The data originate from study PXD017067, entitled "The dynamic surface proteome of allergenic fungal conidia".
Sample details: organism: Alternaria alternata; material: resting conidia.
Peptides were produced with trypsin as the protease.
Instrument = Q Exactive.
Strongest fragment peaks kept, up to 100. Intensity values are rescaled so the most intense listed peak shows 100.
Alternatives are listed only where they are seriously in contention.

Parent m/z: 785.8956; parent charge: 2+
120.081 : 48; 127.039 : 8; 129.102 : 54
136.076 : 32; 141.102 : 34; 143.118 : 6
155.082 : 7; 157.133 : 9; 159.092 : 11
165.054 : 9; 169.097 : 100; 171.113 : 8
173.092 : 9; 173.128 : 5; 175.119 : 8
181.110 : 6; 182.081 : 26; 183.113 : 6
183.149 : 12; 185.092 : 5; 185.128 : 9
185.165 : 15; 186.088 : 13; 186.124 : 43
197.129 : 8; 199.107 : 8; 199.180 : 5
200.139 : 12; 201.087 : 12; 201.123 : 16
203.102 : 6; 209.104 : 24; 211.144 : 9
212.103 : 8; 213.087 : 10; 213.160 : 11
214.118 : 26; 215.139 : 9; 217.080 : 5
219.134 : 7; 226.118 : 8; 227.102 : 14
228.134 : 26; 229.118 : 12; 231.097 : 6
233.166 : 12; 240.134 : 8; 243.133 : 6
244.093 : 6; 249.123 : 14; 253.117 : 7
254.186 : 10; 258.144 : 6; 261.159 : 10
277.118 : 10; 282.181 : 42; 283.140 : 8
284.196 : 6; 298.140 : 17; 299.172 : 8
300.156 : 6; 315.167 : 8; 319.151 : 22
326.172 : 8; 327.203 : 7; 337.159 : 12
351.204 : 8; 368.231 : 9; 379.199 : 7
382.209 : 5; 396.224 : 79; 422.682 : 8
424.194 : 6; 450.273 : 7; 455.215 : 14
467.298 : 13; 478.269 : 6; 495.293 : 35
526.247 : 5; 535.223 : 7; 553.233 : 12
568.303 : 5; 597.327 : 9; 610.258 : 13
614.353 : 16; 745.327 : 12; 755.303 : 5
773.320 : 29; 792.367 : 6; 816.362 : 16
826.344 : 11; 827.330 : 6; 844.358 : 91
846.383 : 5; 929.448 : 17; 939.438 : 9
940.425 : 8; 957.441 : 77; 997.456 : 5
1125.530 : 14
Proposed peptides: {"HAQSEGYAIPAINVT": "confident, 99%"}
Mods: none | Elemental formula: C69H107N19O23 | Precursor error: -1.3 ppm | Bond coverage: 10 of 14 | Cleavage: one end was not made by the enzyme | Order taken from the database: H1-A2, P10-A11, I12-N13, V14-T15
Assignments:
  219.13 y2 +VT
  614.35 y6
  209.10 b2 +HA
  337.16 b3 +Q
  424.19 b4 +S
  553.23 b5 +E
  610.26 b6 +G
  773.32 b7 +Y
  844.36 b8 +A
  422.68 b8^2
  957.44 b9 +I
  1125.53 b11 +PA
  201.12 y2-H2O
  315.17 y3-H2O
  597.33 y6-NH3
  319.15 b3-H2O
  535.22 b5-H2O
  755.30 b7-H2O
  826.34 b8-H2O
  827.33 b8-NH3
  939.44 b9-H2O
  940.43 b9-NH3
  181.11 a2
  745.33 a7
  816.36 a8
  929.45 a9
  282.18 internal AIP
  299.17 internal AIN
  327.20 internal INV
  396.22 internal PAIN
  495.29 internal PAINV
  136.08 imm Y